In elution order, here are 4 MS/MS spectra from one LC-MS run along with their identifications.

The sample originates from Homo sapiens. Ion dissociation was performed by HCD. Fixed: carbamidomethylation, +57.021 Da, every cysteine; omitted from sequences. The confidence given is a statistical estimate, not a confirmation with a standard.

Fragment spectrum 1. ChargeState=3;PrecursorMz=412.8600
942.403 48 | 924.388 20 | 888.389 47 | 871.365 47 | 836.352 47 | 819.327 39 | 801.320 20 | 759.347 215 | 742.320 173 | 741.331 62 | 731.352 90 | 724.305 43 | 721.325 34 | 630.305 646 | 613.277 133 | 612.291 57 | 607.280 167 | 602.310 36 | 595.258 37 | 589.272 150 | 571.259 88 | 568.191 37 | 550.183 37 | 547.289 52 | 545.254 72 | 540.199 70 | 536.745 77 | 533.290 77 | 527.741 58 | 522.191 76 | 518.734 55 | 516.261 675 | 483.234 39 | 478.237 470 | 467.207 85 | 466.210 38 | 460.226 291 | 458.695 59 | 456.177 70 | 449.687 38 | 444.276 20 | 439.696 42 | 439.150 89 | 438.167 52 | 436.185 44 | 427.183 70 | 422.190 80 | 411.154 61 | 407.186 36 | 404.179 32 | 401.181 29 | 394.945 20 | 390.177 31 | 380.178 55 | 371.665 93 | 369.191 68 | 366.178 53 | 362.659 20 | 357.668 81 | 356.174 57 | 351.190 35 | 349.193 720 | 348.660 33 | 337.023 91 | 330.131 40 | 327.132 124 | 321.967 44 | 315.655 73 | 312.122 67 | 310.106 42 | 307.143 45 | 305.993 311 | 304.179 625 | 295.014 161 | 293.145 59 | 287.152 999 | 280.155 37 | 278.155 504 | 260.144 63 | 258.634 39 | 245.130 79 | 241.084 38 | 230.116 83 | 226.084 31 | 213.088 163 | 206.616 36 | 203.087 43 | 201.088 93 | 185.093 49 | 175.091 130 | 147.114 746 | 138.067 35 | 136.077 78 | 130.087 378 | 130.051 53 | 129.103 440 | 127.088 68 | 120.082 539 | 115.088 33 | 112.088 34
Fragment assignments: 147.114 -> y1 +K, 278.155 -> y2 +M, 349.193 -> y3 +A, 478.237 -> y4 +E, 607.280 -> y5 +E, 721.325 -> y6 +N, 836.352 -> y7 +D, 467.207 -> y8++ +P, 545.254 -> y9++ +R, 304.179 -> b2 +FR, 516.261 -> b4 +PD, 258.634 -> b4++, 630.305 -> b5 +N, 315.655 -> b5++, 759.347 -> b6 +E, 380.178 -> b6++, 888.389 -> b7 +E, 129.103 -> y1-H2O, 130.087 -> y1-NH3, 260.144 -> y2-H2O, 460.226 -> y4-H2O, 589.272 -> y5-H2O, 819.327 -> y7-NH3, 458.695 -> y8-NH3++, 536.745 -> y9-NH3++, 287.152 -> b2-NH3, 612.291 -> b5-H2O, 613.277 -> b5-NH3, 307.143 -> b5-NH3++, 741.331 -> b6-H2O, 742.320 -> b6-NH3, 371.665 -> b6-NH3++, 871.365 -> b7-NH3, 436.185 -> b7-NH3++, 942.403 -> b8-NH3, 602.310 -> a5, 731.352 -> a6, 407.186 -> p-NH3+++, 175.091 -> internal AM-CO, 185.093 -> internal PD-CO, 201.088 -> internal EA, 203.087 -> internal AM, 213.088 -> internal PD, 312.122 -> internal EEA-H2O, 327.132 -> internal PDN, 330.131 -> internal EEA, 369.191 -> internal RPD, 456.177 -> internal PDNE, 483.234 -> internal RPDN, 112.088 -> immonium R-NH3, 120.082 -> immonium F
Candidate: FRPDNEEAMK
Estimated probability: 90%

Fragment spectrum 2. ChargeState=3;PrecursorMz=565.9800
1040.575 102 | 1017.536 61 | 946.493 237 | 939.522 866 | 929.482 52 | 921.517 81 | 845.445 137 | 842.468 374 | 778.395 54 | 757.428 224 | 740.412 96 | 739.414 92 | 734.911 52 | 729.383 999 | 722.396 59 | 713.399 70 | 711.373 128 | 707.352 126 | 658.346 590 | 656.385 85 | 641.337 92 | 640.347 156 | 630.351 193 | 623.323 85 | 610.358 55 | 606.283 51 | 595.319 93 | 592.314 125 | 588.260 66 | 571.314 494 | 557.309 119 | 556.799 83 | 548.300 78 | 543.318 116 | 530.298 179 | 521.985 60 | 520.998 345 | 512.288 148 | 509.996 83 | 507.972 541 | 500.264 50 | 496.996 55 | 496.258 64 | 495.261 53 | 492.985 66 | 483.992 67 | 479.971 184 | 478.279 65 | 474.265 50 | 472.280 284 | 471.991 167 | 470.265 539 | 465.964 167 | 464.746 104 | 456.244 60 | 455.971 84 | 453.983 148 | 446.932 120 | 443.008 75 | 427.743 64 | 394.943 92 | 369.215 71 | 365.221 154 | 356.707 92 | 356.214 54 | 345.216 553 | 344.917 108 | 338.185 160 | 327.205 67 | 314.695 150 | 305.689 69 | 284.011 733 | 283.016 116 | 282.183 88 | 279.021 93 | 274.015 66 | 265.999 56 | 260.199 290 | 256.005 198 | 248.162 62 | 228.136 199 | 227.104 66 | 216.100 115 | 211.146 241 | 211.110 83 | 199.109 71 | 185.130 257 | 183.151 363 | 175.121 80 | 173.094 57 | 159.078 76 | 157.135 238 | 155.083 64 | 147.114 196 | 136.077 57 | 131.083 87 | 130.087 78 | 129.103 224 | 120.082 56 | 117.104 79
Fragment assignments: 147.114 -> y1 +K, 248.162 -> y2 +T, 345.216 -> y3 +P, 474.265 -> y4 +E, 571.314 -> y5 +P, 658.346 -> y6 +S, 729.383 -> y7 +A, 842.468 -> y8 +L, 939.522 -> y9 +P, 1040.575 -> y10 +T, 356.214 -> b2 +[Carbamyl]-RR, 470.265 -> b3 +N, 129.103 -> y1-H2O, 130.087 -> y1-NH3, 327.205 -> y3-H2O, 456.244 -> y4-H2O, 711.373 -> y7-H2O, 921.517 -> y9-H2O, 282.183 -> internal PLA, 369.215 -> internal PLAS
Candidate: [Carbamyl]-RRNSVTPLASPEPTK
Estimated probability: 99%

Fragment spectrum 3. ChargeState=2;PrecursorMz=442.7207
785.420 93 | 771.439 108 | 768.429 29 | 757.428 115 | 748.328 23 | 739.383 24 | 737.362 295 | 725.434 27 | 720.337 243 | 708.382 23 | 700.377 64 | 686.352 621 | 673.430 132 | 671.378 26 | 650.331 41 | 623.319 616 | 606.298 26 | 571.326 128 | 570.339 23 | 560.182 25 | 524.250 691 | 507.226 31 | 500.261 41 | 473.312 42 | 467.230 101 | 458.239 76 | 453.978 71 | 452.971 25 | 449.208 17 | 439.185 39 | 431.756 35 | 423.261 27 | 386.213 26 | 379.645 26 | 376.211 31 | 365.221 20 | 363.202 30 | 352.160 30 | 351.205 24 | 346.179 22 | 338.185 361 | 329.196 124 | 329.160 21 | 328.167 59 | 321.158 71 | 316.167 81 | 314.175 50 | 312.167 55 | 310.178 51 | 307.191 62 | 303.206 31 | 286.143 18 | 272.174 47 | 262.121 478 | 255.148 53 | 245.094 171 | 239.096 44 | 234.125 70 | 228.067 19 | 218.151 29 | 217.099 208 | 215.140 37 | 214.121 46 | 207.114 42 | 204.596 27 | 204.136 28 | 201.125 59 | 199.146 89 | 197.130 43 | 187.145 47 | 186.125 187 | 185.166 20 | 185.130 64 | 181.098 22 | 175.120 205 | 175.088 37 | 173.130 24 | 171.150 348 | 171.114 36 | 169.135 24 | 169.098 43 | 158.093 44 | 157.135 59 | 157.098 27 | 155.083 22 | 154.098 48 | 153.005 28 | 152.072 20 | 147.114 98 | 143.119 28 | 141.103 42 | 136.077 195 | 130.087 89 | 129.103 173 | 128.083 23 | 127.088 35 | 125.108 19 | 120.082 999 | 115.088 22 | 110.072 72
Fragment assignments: 175.120 -> y1 +R, 338.185 -> y2 +Y, 467.230 -> y3 +E, 524.250 -> y4 +G, 623.319 -> y5 +V, 312.167 -> y5++, 737.362 -> y6 +N, 262.121 -> b2 +FN, 158.093 -> y1-NH3, 321.158 -> y2-NH3, 507.226 -> y4-NH3, 606.298 -> y5-NH3, 720.337 -> y6-NH3, 245.094 -> b2-NH3, 234.125 -> a2, 129.103 -> internal VG-CO, 157.098 -> internal VG, 186.125 -> internal NV-CO, 214.121 -> internal NV, 286.143 -> internal VGE, 449.208 -> internal VGEY, 120.082 -> immonium F, 136.077 -> immonium Y
Candidate: FNVGEYR
Estimated probability: 99%

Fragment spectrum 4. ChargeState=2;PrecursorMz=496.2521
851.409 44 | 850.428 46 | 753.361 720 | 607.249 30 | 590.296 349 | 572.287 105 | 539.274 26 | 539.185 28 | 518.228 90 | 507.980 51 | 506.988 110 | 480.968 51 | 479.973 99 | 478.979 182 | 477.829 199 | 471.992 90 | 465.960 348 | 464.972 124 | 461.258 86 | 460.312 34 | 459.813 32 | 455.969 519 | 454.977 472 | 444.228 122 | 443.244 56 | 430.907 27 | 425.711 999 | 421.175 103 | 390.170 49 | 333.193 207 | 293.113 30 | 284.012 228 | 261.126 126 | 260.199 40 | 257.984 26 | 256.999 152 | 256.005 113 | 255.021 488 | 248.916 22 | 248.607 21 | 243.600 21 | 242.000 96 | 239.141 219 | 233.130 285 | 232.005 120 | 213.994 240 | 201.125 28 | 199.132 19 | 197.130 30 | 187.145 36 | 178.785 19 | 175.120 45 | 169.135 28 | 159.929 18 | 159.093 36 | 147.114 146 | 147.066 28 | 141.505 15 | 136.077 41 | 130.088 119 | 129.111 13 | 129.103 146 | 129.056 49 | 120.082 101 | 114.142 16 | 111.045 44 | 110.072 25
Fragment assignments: 147.114 -> y1 +K, 333.193 -> y2 +W, 461.258 -> y3 +Q, 590.296 -> y4 +E, 753.361 -> y5 +Y, 425.711 -> y6++ +P, 239.141 -> b2 +[Acetyl]-VP, 129.103 -> y1-H2O, 130.088 -> y1-NH3, 443.244 -> y3-H2O, 444.228 -> y3-NH3, 572.287 -> y4-H2O, 390.170 -> internal PYE, 421.175 -> internal YEQ, 518.228 -> internal PYEQ, 136.077 -> immonium Y, 159.093 -> immonium W
Candidate: [Acetyl]-VPYEQWK
Estimated probability: 99%